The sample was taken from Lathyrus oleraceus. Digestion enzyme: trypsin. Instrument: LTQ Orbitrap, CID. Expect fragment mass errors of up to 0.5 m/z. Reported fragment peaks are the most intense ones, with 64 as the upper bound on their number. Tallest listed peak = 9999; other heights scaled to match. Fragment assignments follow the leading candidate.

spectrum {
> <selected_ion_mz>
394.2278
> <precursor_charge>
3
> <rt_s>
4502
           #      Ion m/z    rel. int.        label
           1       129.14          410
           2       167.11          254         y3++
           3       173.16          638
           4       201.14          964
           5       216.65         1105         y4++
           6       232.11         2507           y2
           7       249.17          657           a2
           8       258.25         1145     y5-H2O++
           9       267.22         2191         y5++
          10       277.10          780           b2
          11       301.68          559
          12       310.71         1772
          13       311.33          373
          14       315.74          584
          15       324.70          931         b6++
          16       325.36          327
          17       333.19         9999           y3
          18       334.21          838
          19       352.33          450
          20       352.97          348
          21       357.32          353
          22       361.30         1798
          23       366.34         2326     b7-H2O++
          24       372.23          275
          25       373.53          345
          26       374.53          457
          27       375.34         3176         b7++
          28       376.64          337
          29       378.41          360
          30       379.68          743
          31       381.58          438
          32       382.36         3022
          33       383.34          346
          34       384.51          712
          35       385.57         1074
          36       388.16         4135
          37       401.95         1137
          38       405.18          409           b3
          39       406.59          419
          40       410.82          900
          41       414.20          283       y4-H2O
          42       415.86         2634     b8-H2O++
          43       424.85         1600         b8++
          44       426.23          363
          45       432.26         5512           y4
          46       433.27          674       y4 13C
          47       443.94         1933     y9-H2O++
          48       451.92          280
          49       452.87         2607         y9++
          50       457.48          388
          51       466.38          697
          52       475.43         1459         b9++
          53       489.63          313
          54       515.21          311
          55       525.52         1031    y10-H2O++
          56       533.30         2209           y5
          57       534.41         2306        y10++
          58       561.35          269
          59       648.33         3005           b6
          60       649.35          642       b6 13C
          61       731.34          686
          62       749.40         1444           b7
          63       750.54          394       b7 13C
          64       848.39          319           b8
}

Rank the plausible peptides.
LYKGSVTVTGR
Estimated confidence: 99%
Other contenders: none in contention

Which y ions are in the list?
y2, y3, y4, y5, y9 and y10.

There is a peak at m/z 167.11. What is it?
The ion y3++ gives the peak at m/z 167.11; it corresponds to the last 3 residues (TGR), charge 2+.

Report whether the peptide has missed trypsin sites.
The enzyme failed to cut after K3, giving a count of 1.